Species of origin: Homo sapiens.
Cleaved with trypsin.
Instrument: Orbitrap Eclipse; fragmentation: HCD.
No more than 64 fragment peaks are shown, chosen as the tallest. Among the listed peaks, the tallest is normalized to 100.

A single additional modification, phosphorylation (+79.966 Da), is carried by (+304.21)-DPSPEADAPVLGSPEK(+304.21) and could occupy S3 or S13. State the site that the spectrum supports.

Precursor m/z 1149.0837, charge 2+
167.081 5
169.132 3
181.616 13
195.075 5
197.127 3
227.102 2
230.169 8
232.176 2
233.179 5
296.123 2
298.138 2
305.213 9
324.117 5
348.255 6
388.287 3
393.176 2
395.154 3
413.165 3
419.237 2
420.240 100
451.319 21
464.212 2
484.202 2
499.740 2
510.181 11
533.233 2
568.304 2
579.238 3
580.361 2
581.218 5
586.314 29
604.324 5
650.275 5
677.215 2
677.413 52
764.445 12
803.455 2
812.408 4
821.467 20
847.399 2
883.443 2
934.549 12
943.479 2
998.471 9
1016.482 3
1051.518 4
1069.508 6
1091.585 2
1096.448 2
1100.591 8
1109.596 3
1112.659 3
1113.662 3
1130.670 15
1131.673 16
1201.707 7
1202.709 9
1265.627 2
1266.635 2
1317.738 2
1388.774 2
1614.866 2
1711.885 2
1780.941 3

The modification is located at S3, i.e. (+304.21)-DPS(+79.97)PEADAPVLGSPEK(+304.21). The ions y4 at 764.445, y5 at 821.467 and y8 at 1130.670 fit S3 and not S13.

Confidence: 99%
Ion assignments: 420.240 [b1], 677.413 [y3], 586.314 [b3-98], 451.319 [y1], 821.467 [y5], 1131.673 [y8 isotope], 1130.670 [y8], 764.445 [y4], 934.549 [y6], 305.213 [intact tag], 1202.709 [y9 isotope], 998.471 [b7-98], 1201.707 [y9], 1069.508 [b8-98], 812.408 [b5-98], 1113.662 [y8-18 isotope], 169.132 [internal-PV-28], 413.165 [internal-PEAD], 197.127 [internal-PV], 1112.659 [y8-18], 803.455 [y5-18], 580.361 [y2], 1266.635 [b10-98 isotope], 298.138 [internal-PEA], 1096.448 [b7], 227.102 [internal-PE], 883.443 [b6-98], 677.215 [internal-PS(+79.97)PEAD], 484.202 [internal-PEADA], 1265.627 [b10-98]